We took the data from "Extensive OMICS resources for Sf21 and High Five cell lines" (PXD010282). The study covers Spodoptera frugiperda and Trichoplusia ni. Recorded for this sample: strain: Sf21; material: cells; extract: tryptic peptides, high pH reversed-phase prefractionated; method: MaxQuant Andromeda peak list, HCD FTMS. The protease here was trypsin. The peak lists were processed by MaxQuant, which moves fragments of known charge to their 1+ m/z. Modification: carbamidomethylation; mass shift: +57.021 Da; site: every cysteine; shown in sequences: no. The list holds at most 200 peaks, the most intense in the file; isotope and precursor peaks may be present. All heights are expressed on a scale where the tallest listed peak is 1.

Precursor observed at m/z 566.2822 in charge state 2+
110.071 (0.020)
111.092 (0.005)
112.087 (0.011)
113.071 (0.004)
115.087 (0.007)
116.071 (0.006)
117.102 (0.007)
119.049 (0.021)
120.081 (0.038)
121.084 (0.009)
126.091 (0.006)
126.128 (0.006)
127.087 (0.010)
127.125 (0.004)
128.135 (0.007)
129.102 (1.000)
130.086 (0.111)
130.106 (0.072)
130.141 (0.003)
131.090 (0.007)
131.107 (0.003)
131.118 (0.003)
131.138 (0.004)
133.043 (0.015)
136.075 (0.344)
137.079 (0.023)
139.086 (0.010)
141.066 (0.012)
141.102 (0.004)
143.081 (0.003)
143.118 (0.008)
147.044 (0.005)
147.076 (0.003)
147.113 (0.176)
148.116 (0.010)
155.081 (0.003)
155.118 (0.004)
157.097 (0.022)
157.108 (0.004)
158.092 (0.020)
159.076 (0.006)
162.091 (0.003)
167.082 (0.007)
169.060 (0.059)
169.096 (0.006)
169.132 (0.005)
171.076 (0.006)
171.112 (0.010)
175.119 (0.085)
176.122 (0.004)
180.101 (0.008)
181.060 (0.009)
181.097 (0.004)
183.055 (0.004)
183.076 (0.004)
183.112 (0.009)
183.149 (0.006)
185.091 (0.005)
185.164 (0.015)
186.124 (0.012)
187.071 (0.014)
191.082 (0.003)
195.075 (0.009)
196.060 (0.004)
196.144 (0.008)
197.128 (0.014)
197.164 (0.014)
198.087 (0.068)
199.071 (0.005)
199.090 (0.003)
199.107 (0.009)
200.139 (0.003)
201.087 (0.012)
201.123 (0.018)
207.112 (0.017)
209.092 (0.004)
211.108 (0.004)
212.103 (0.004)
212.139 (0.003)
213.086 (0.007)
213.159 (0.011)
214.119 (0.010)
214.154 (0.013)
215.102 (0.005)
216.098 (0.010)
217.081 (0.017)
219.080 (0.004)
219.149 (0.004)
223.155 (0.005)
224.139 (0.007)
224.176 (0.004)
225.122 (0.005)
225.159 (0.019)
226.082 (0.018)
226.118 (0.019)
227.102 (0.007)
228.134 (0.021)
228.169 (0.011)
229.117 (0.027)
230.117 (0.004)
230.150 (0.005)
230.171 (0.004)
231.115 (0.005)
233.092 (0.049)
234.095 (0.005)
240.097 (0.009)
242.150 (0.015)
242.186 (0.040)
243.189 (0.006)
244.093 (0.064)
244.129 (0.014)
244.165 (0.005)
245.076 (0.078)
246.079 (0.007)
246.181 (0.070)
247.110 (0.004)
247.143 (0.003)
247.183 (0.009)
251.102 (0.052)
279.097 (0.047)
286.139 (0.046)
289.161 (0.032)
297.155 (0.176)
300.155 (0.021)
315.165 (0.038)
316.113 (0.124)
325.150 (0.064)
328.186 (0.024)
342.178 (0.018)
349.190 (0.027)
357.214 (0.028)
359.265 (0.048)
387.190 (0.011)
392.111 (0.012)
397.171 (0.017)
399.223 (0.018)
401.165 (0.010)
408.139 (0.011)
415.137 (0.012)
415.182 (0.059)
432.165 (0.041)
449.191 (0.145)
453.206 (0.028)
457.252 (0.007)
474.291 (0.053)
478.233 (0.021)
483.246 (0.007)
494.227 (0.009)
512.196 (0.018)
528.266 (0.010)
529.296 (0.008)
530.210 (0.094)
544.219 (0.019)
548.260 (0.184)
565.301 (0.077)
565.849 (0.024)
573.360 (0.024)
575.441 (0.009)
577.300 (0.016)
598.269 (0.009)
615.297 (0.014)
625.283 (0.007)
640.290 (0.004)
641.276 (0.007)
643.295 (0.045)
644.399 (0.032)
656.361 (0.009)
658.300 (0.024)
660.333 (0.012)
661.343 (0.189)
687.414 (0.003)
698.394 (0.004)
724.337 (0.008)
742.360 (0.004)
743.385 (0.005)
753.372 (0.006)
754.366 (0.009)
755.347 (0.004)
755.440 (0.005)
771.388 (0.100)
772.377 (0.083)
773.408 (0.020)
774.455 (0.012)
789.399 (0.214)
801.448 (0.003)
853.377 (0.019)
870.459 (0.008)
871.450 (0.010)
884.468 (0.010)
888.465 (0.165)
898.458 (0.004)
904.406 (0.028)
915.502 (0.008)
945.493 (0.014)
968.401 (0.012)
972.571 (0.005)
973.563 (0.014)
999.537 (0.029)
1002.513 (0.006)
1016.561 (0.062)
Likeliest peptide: EGGVQLVCNR - 99%
Modified residues: only the fixed ones | Theoretical neutral mass: 1130.5502 Da | Cleavages seen: 9 of 9 | Source protein: GTPase-GDP dissociation stimulator vimar (LOC118282475, A0A2H1VCX0) | Observed mass: 1130.550 Da | Stretches of unproven order: none
Fragment ions: 175.12 -> y1 +R; 289.16 -> y2 +N; 449.19 -> y3 +C; 548.26 -> y4 +V; 661.34 -> y5 +L; 789.40 -> y6 +Q; 888.47 -> y7 +V; 945.49 -> y8 +G; 1002.51 -> y9 +G; 187.07 -> b2 +EG; 244.09 -> b3 +G; 157.11 -> y1-H2O; 158.09 -> y1-NH3; 432.17 -> y3-NH3; 772.38 -> y6-NH3; 871.45 -> y7-NH3; 169.06 -> b2-H2O; 226.08 -> b3-H2O; 325.15 -> b4-H2O; 453.21 -> b5-H2O; 159.08 -> a2; 216.10 -> a3; 214.12 -> int(GGV); 342.18 -> int(GGVQ); 112.09 -> imm(R-NH3); 133.04 -> imm(C(cam)); 176.12 -> y1 iso1